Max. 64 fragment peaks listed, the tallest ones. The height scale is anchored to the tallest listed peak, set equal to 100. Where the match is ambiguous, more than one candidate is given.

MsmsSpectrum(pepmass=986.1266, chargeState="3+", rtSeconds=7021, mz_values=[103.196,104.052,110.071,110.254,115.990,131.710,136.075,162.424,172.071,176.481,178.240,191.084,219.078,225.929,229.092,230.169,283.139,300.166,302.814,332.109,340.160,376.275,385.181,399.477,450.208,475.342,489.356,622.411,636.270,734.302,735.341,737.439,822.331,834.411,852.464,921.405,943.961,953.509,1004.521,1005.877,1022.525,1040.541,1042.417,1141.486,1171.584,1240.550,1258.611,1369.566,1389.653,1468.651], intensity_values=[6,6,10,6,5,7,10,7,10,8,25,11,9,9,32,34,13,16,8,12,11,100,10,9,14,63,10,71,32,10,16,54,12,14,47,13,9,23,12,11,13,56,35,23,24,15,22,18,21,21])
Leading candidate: GGNVGYGEPSHQADVVMSMSTDDFVK[+229.1629]
Confidence: high
Molecular formula: C123[13C]4H195N32[15N]O44S2
Calculated mass: 2955.3582 Da
Mass error: -0.1 ppm
Share of listed intensity explained: 71%
Backbone bonds with an ion: 15 of 25
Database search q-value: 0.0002
Source protein: Hydroxysteroid dehydrogenase-like protein 2 (HSDL2, A0ABI7WWQ2)
Taxon: Felis catus
Precursor neutral mass: 2955.358 Da
Marked peaks: y1 376.275, y2 475.342, y3 622.411, y4 737.439, y5 852.464, y6 953.509, y7 1040.541, y8 1171.584, y9 1258.611, y10 1389.653, b3 229.092, b5 385.181, b8 734.302, b14 1369.566, b15 1468.651, y7-H2O 1022.525, int GN 172.071, int MS-CO 191.084, int MS 219.078, int TDD 332.109, int PSHQ 450.208, int PSHQAD 636.270, imm M 104.052, imm H 110.071, imm Y 136.075, cleaved tag 230.169

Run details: The analysed material came from Felis catus. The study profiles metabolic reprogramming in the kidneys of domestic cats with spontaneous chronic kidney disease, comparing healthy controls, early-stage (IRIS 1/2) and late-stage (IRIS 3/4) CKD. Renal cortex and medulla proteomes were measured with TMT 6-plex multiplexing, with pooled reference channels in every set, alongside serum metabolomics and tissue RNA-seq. Conditions of this sample: material: kidney cortex. The peptides result from digestion with trypsin. Instrument of acquisition: Orbitrap Fusion Lumos.